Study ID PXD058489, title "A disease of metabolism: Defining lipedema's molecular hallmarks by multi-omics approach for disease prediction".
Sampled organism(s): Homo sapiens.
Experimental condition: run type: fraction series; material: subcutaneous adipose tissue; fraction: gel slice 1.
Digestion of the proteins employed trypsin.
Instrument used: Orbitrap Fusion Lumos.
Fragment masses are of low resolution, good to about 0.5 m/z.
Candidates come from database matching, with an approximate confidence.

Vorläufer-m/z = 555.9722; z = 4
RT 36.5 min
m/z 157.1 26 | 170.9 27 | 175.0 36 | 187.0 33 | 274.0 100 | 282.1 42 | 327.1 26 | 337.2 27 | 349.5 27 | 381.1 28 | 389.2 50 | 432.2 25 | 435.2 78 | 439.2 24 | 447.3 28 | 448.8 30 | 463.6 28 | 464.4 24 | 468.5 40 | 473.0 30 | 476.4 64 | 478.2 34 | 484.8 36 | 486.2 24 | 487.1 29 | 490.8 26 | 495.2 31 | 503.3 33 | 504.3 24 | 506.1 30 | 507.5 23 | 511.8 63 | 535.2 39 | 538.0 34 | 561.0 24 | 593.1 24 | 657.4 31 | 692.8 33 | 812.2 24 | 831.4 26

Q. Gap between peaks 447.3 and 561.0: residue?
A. They sit 113.7 apart, and that matches asparagine (N) (residue mass 114.0).

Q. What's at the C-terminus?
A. Arginine, symbol R.

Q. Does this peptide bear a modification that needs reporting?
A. Yes, namely oxidation on M1 and oxidation on M6.

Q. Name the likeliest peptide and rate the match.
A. {"M(ox)SDPNM(ox)EANSHYGHNDDVR": 0.99}

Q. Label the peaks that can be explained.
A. 157.1 y(1)-H2O, 175.0 y(1), 274.0 y(2), 389.2 y(3), 447.3 b(4), 486.2 y(4)-H2O, 487.1 y(4)-NH3, 511.8 b(9)++, 535.2 b(14)+++, 561.0 b(5), 657.4 y(11)++, 692.8 y(12)++, 812.2 y(7)

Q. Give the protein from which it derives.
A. Platelet endothelial cell adhesion molecule (PECAM1, P16284), residues 652 to 670.